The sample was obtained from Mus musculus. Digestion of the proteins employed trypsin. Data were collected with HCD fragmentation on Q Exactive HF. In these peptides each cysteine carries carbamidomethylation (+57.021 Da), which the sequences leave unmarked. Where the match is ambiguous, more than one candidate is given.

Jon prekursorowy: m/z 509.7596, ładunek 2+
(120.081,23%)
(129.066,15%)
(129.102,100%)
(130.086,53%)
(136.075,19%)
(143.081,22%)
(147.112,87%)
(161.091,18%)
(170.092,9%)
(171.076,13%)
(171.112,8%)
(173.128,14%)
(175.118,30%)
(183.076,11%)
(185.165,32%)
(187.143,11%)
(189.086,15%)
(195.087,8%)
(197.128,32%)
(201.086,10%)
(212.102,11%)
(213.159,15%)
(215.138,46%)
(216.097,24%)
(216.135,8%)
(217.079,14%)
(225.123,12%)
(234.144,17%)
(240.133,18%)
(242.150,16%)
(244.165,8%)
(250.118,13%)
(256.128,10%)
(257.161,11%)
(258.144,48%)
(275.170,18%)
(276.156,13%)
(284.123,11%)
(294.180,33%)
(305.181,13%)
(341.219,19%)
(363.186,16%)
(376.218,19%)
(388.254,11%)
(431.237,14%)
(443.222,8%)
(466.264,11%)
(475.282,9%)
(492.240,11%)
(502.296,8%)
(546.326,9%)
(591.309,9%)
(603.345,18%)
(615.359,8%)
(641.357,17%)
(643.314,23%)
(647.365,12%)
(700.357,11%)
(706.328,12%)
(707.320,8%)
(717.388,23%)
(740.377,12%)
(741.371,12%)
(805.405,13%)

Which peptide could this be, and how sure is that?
{"[Acetyl]-ASTNTNLQK": 0.99}

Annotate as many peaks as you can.
129.102 = y1-H2O | 130.086 = y1-NH3 | 147.112 = y1 | 183.076 = b2-H2O | 201.086 = b2 | 257.161 = y2-H2O | 258.144 = y2-NH3 | 275.170 = y2 | 284.123 = b3-H2O | 388.254 = y3 | 443.222 = int(NTNL) | 502.296 = y4 | 603.345 = y5 | 700.357 = y6-NH3 | 717.388 = y6

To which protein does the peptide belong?
Vacuolar protein sorting-associated protein 4B (Vps4b, P46467), residues 2 to 10.

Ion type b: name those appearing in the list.
b2.

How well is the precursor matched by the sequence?
The mass error is -4.4 ppm, as the calculated m/z is 509.7618.

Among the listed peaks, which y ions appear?
y1, y2, y3, y4, y5 and y6.